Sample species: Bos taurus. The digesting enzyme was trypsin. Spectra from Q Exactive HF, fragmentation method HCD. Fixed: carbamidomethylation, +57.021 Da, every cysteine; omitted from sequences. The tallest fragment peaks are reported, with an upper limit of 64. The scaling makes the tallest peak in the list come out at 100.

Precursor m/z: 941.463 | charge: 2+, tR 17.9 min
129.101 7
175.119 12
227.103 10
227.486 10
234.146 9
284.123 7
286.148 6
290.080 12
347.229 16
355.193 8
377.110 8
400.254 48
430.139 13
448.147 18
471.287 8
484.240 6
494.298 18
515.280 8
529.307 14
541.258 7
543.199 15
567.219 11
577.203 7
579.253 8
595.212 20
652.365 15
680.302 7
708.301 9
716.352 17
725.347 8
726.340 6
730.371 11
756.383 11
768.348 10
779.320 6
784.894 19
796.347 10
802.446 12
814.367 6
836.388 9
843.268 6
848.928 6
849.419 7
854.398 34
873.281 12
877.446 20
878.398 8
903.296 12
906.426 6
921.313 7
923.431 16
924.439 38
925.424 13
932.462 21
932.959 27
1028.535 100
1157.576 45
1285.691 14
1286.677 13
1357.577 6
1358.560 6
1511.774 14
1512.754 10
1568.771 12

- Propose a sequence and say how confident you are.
  GAGGAGPEKEPESSVGPLSR [near certain]

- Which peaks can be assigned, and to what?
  {"y10": 1028.535, "y11": 1157.576, "b10": 854.398, "precursor-NH3++": 932.959, "precursor-H2O++": 932.462, "y18++": 877.446, "y15++": 784.894, "y12": 1285.691, "y14": 1511.774, "y5": 529.307, "y8": 802.446, "y15": 1568.771, "y1": 175.119, "y14++": 756.383, "int PE": 227.103, "b10-H2O": 836.388, "b8-H2O": 579.253, "b9": 725.347, "int GPE": 284.123, "y17++": 848.928, "int PEKE": 484.240}